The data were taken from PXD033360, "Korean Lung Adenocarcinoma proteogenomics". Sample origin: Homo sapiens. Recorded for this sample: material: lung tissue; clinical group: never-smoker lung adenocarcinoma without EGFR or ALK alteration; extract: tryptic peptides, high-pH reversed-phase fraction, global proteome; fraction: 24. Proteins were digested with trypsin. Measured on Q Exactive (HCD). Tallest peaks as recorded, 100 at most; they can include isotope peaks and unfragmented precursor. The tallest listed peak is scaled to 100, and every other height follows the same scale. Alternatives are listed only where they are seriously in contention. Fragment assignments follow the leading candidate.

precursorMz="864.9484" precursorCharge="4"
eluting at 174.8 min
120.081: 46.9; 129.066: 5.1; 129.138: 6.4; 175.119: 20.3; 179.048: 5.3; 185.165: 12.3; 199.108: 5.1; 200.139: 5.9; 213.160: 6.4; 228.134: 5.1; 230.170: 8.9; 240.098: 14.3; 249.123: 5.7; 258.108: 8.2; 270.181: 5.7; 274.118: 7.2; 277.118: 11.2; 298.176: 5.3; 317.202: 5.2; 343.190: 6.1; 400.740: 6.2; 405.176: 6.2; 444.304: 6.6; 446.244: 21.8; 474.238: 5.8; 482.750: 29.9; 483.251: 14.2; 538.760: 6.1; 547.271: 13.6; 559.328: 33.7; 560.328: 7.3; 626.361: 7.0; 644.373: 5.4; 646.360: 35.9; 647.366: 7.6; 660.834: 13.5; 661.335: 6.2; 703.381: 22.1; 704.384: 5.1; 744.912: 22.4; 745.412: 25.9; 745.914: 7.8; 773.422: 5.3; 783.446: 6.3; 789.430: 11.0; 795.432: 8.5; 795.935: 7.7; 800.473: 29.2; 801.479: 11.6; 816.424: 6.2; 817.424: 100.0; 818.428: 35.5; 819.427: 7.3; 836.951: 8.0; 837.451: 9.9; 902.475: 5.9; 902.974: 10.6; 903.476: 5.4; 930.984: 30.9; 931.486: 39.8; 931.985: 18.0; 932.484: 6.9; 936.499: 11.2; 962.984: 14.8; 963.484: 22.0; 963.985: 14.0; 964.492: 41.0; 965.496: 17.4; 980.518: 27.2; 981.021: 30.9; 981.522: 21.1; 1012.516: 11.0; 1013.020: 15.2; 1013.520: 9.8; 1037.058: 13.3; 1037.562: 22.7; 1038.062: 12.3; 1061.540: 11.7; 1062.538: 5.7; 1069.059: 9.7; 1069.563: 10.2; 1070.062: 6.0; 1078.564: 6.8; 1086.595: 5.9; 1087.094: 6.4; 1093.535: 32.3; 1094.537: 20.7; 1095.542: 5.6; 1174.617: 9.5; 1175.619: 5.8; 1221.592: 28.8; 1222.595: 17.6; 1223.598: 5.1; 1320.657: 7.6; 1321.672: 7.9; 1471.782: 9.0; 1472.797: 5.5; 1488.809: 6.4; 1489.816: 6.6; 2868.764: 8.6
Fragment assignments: y1 +R = 175.12, y3 +LR = 444.30, y6 +VQE = 800.47, y6 2+ = 400.74, y8 +YD = 1078.56, y12 = 1488.81, y12 2+ = 744.91, y13 2+ +T = 795.43, y16 2+ +GM[Oxidation]M = 962.98, y17 2+ +V = 1012.52, y18 2+ +I = 1069.06, b1 +[TMT6plex]-S = 317.20, b2 +E = 446.24, b3 +L = 559.33, b4 +S = 646.36, b5 +G = 703.38, b6 +N = 817.42, b7 +F = 964.49, b8 +E = 1093.54, b9 +Q = 1221.59, b10 +V = 1320.66, y6-NH3 = 783.45, y8-NH3 = 1061.54, y9-NH3 = 1174.62, y12-NH3 = 1471.78, y16-CH4SO 2+ = 930.98, y17-CH4SO 2+ = 980.52, y18-CH4SO 2+ = 1037.06, a6 = 789.43, a7 = 936.50, internal-VI-CO = 185.17, internal-TP = 199.11, internal-QV-CO = 200.14, internal-VI = 213.16, internal-QV = 228.13, internal-EQ-H2O = 240.10, internal-FE-CO = 249.12, internal-EQ = 258.11, internal-IVG = 270.18, internal-FE = 277.12, internal-PTV = 298.18, internal-FEQ = 405.18, imm. F = 120.08, tag ion = 230.17, reporter ion = 129.14, b3 isotope = 560.33, b4 isotope = 647.37, b5 isotope = 704.38, y12 2+ isotope = 745.41, y12 2+ 2nd isotope = 745.91, y13 2+ isotope = 795.94, y6 isotope = 801.48, b6 isotope = 818.43, b6 2nd isotope = 819.43, y16-CH4SO 2+ isotope = 931.49, y16-CH4SO 2+ 2nd isotope = 931.99, y16-CH4SO 2+ 3rd isotope = 932.48, y16 2+ isotope = 963.48, y16 2+ 2nd isotope = 963.99, b7 isotope = 965.50, y17-CH4SO 2+ isotope = 981.02, y17-CH4SO 2+ 2nd isotope = 981.52, y17 2+ isotope = 1013.02, y17 2+ 2nd isotope = 1013.52, y18-CH4SO 2+ isotope = 1037.56, y18-CH4SO 2+ 2nd isotope = 1038.06, y8-NH3 isotope = 1062.54, y18 2+ isotope = 1069.56, y18 2+ 2nd isotope = 1070.06, b8 isotope = 1094.54, b8 2nd isotope = 1095.54, y9-NH3 isotope = 1175.62, b9 isotope = 1222.60, b9 2nd isotope = 1223.60, b10 isotope = 1321.67, y12-NH3 isotope = 1472.80, y12 isotope = 1489.82
Candidate sequences:
- [TMT6plex]-SELSGNFEQVIVGM[Oxidation]MTPTVLYDVQELRR 50%
- [TMT6plex]-SELSGNFEQVIVGMM[Oxidation]TPTVLYDVQELRR 45%
Too few site-determining ions to place the modification firmly.
Organism: Homo sapiens